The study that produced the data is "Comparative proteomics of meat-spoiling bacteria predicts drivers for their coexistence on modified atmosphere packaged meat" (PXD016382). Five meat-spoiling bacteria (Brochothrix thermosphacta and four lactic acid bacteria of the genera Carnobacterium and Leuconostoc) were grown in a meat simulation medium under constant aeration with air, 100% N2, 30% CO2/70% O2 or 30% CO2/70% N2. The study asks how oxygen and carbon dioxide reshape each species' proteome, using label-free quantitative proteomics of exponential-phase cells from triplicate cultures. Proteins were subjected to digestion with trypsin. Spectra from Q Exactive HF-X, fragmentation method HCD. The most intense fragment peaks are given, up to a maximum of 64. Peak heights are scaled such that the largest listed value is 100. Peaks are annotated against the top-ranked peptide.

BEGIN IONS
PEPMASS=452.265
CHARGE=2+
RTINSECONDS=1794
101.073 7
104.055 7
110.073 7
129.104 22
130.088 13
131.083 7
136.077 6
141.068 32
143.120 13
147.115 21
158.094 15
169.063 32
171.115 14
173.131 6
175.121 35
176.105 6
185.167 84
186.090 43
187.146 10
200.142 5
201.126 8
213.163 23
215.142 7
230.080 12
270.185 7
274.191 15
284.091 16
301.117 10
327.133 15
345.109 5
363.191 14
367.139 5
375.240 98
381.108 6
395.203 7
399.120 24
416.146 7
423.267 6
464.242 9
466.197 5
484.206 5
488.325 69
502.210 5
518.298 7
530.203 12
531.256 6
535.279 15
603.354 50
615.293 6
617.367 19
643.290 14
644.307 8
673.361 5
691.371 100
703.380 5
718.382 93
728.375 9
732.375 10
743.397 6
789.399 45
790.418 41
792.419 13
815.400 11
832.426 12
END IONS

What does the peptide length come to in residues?
9 residues long.

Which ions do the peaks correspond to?
147.115 = y1, 363.191 = y3, 464.242 = y4, 535.279 = y5, 691.371 = y7, 213.163 = b2, 270.185 = b3, 129.104 = y1-H2O, 130.088 = y1-NH3, 673.361 = y7-H2O, 185.167 = a2

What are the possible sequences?
IVGVATSEK
How sure: 0.99
Looks chimeric with: ANDDITVR, 2+, precursor 452.24. Ions: 175.121 = y1, 186.090 = b2, 274.191 = y2, 301.117 = b3, 375.240 = y3, 416.146 = b4, 488.325 = y4, 603.354 = y5, 718.382 = y6, 832.426 = y7